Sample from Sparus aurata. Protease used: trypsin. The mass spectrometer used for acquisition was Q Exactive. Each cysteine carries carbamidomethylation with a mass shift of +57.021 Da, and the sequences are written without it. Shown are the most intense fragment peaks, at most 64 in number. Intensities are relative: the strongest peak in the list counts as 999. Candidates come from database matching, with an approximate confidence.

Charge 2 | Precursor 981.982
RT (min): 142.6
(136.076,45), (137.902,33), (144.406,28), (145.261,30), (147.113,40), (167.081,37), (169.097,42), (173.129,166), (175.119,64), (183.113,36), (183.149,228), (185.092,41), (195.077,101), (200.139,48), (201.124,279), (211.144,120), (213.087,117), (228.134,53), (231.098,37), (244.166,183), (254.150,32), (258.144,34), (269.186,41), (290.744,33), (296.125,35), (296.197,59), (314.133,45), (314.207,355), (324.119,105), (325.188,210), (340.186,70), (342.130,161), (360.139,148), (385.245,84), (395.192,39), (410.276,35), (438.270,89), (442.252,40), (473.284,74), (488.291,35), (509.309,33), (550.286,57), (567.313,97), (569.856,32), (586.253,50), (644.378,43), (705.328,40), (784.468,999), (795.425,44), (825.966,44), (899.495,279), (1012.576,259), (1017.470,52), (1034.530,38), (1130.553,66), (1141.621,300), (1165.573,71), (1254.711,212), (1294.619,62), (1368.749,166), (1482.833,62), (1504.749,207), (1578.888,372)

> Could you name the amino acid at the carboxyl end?
The residue is lysine (K).

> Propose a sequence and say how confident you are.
{"ETEVPLEMDFQGVLMPK": 0.99}

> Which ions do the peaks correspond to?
[(147.11, "y1+"), (213.09, "b2-H2O+"), (231.10, "b2+"), (244.17, "y2+"), (342.13, "b3-H2O+"), (360.14, "b3+"), (488.29, "y4+"), (644.38, "y6+"), (1034.53, "y9+"), (1165.57, "y10+"), (1294.62, "y11+"), (1504.75, "y13+")]
Apparently also in the isolation window: SLLAPLNLEIDPTIQAVR (2+, m/z 982.06): y1+ 175.12, b2+ 201.12, b3+ 314.21, b4+ 385.25, y4+ 473.28, y7+ 784.47, y8+ 899.50, y9+ 1012.58, y10+ 1141.62, y11+ 1254.71, y12+ 1368.75, y14+ 1578.89